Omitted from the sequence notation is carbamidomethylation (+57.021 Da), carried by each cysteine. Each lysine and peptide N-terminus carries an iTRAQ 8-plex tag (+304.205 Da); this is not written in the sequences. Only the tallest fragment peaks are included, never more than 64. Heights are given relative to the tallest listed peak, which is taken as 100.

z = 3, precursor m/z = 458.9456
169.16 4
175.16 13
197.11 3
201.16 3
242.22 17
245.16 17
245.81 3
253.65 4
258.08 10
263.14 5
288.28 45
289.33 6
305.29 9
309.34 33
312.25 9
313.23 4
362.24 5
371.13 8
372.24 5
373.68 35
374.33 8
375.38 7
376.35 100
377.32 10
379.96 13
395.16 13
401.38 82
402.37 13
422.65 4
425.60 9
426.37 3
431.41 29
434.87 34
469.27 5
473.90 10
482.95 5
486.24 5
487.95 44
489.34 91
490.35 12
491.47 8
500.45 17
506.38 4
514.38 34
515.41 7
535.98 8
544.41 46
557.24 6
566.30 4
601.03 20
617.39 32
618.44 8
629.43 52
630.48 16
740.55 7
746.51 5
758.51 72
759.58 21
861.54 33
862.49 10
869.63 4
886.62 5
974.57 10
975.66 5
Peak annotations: 175.16 y1 +R, 288.28 y2 +L, 401.38 y3 +L, 201.16 y3(2+), 514.38 y4 +I, 258.08 y4(2+), 629.43 y5 +D, 758.51 y6 +E, 379.96 y6(2+), 886.62 y7 +Q, 500.45 y8(2+) +L, 376.35 b1 +A, 489.34 b2 +L, 617.39 b3 +Q, 746.51 b4 +E, 373.68 b4(2+), 861.54 b5 +D, 431.41 b5(2+), 974.57 b6 +I, 487.95 b6(2+), 544.41 b7(2+) +L, 601.03 b8(2+) +L, 377.32 b1 iso1, 402.37 y3 iso1, 490.35 b2 iso1, 515.41 y4 iso1, 618.44 b3 iso1, 630.48 y5 iso1, 759.58 y6 iso1, 862.49 b5 iso1, 975.66 b6 iso1
Proposed peptide: ALQEDILLR - confident
Modifications: only the fixed ones | Chemical formula: C54[13C]7H107N16[15N]O18 | Mass error: -2.6 ppm | Share of listed intensity explained: 76% | Bonds covered: 8 of 8 | Order taken from the database: none

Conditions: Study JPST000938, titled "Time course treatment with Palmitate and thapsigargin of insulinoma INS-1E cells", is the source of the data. The biological source of the sample is Rattus rattus. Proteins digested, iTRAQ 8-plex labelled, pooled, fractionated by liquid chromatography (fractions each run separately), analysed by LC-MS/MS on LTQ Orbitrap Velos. Conditions of this sample: material: INS-1E insulinoma cells; strain: INS-1E. The digest was prepared with trypsin. Instrument used: LTQ Orbitrap Velos. Fragmentation used: CID. The fragment scans are low resolution (about ±0.5 m/z).